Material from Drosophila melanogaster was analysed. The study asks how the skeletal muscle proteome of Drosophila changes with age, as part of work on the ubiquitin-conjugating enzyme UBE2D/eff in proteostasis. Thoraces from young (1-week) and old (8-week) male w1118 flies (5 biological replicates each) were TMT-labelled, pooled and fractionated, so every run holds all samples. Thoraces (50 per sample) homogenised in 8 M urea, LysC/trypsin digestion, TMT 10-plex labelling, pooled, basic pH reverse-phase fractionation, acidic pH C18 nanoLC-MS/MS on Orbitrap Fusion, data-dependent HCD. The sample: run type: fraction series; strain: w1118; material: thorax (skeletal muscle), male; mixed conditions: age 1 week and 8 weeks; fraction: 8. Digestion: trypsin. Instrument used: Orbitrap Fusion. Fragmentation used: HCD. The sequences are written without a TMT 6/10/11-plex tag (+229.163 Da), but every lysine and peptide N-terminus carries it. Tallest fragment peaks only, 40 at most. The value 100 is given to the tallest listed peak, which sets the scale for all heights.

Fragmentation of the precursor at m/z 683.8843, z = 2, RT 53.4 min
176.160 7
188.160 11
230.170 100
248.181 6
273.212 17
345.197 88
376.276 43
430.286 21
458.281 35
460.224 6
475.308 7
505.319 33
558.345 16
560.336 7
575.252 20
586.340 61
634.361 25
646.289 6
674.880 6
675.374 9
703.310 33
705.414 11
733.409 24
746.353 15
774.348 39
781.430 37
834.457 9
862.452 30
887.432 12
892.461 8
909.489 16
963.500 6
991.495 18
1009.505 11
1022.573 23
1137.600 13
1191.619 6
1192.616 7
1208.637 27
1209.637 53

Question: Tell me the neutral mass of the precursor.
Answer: A neutral mass of 1365.754 Da follows from (m/z − 1.00728) × 2.

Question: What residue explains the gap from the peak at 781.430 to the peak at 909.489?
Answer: The residue mass of glutamine (Q) is 128.059, which matches the gap of 128.059.

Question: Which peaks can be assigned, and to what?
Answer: y1 (376.276) | y2 (505.319) | y3 (634.361) | y4 (781.430) | y5 (909.489) | y6 (1022.573) | b1 (345.197) | b2 (458.281) | b3 (586.340) | b4 (733.409) | b5 (862.452) | b6 (991.495) | y5-NH3 (892.461) | a2 (430.286) | a3 (558.345) | a4 (705.414) | a5 (834.457) | a6 (963.500) | p-H2O^2+ (674.880) | p-NH3^2+ (675.374) | cleaved tag (230.170)

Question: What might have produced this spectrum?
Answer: DLQFEEK [very strong, 99%]

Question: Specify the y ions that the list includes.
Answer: y1, y2, y3, y4, y5 and y6.

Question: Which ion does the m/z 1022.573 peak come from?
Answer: The peak at m/z 1022.573 comes from y6, that is, the last 6 residues (LQFEEK), charge 1+.

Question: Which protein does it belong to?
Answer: CD109 antigen (Tep2, Q9NFV7), residues 521 to 527 (other genes whose proteins hold it: 1).

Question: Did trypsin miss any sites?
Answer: Zero missed sites.